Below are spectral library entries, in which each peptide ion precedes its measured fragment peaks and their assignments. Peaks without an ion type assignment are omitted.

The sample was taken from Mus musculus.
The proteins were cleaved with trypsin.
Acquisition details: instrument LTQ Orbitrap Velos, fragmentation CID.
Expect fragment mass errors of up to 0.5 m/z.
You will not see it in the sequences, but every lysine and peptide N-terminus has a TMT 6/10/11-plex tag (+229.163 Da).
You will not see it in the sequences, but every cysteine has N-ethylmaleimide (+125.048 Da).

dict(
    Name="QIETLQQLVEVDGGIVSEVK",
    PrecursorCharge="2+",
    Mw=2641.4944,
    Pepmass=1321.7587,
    mz=np.array([600.4, 691.4, 701.3, 790.4, 814.5, 942.5, 960.7, 999.6, 1017.6, 1018.5, 1070.6, 1071.6, 1132.6, 1133.5, 1183.6, 1184.7, 1231.7, 1232.7, 1282.7, 1283.6, 1342.7, 1360.7, 1361.7, 1411.7, 1412.7, 1459.7, 1460.7, 1510.8, 1511.7, 1572.8, 1608.9, 1625.7, 1626.8, 1682.8, 1683.8, 1700.8, 1811.9, 1828.9, 1852.9, 1941.9, 1952.0]),
    intensity=np.array([138, 181, 110, 154, 169, 226, 81, 59, 999, 170, 396, 76, 579, 145, 451, 150, 290, 77, 643, 175, 71, 487, 119, 384, 84, 341, 77, 421, 119, 226, 64, 725, 207, 88, 127, 150, 78, 109, 104, 103, 133]),
    label=["b3", "y4", "b4", "y5", "b5", "b6", "y7", "y8-H2O", "y8", "y8 isotope", "b7", "b7 isotope", "y9", "y9 isotope", "b8", "b8 isotope", "y10", "y10 isotope", "b9", "b9 isotope", "y11-H2O", "y11", "y11 isotope", "b10", "b10 isotope", "y12", "y12 isotope", "b11", "b11 isotope", "y13", "b12-NH3", "b12", "b12 isotope", "b13", "y14-NH3", "y14", "y15-NH3", "y15", "b15", "y16", "b16"]
)
Certainty: secure

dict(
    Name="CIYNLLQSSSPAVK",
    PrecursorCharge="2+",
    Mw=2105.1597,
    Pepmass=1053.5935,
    mz=np.array([376.4, 475.3, 643.5, 644.5, 730.5, 817.6, 818.5, 848.4, 904.5, 905.6, 961.5, 962.5, 1015.5, 1032.7, 1074.6, 1145.7, 1146.7, 1202.6, 1272.7, 1289.7, 1358.7, 1359.6, 1360.6, 1376.6, 1463.7]),
    intensity=np.array([627, 243, 999, 544, 296, 303, 173, 232, 576, 372, 807, 553, 182, 589, 512, 304, 254, 426, 201, 270, 381, 546, 328, 209, 417]),
    label=["y1", "y2", "y4", "y4 isotope", "y5", "y6", "y6 isotope", "b4", "y7", "y7 isotope", "b5", "b5 isotope", "y8-NH3", "y8", "b6", "y9", "y9 isotope", "b7", "b8-NH3", "b8", "b9-H2O", "b9-NH3", "b9-NH3 isotope", "b9", "b10"]
)
Certainty: secure

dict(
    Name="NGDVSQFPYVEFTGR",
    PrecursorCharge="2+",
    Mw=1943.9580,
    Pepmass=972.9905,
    mz=np.array([480.3, 516.3, 517.3, 609.3, 615.4, 691.4, 702.4, 802.3, 812.3, 830.4, 831.3, 871.4, 872.4, 964.1, 968.5, 977.5, 1115.5, 1237.5, 1243.5, 1244.7, 1330.6, 1331.7, 1336.7, 1429.7, 1430.7, 1465.7, 1601.7, 1612.8, 1770.7]),
    intensity=np.array([348, 976, 119, 146, 179, 75, 166, 137, 77, 471, 83, 678, 111, 638, 96, 111, 367, 110, 119, 91, 500, 112, 304, 999, 466, 297, 173, 89, 90]),
    label=["y4", "b3", "b3 isotope", "y5", "b4", "y6-NH3", "b5", "a6", "b6-H2O", "b6", "b6 isotope", "y7", "y7 isotope", "precursor-H2O 2+", "y8", "b7", "y9", "b9", "y10", "y10 isotope", "y11", "y11 isotope", "b10", "y12", "y12 isotope", "b11", "y14", "b12", "b14"]
)
Certainty: secure